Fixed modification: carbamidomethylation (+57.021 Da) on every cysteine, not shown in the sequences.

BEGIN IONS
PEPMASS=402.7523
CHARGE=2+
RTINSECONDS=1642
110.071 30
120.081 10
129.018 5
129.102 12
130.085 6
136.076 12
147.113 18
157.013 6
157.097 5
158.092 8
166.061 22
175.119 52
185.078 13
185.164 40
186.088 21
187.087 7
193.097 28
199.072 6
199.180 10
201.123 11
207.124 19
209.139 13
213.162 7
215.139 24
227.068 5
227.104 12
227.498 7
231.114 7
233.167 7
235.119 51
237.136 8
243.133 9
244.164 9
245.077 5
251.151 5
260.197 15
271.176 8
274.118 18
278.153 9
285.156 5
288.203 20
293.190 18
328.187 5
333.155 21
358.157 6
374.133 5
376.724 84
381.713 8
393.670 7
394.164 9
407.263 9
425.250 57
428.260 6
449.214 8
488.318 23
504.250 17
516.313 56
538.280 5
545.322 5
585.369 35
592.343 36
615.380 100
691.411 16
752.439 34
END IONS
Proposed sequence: LVGQFIK
Est. probability: 90%
Mods: none; Molecular formula: C39H65N9O9; Mass error: -0.6 ppm; Bond coverage: 5 of 6; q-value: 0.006; From protein: Uridine phosphorylase (UPP1, F1N0Y0); Protein positions: 488-494; Order not shown by the fragments: G3-Q4
Peaks accounted for: 120.08 Imm-F; 129.10 y1-H2O; 130.09 y1-NH3; 147.11 y1; 185.16 a2; 213.16 b2; 260.20 y2; 407.26 y3; 592.34 y5; 691.41 y6

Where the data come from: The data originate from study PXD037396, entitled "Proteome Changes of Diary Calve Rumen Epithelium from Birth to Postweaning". The analysed material came from Bos taurus. Sample details: strain: Holstein; material: rumen epithelium. Cleavage enzyme: trypsin. Instrument: Q Exactive HF; fragmentation: HCD.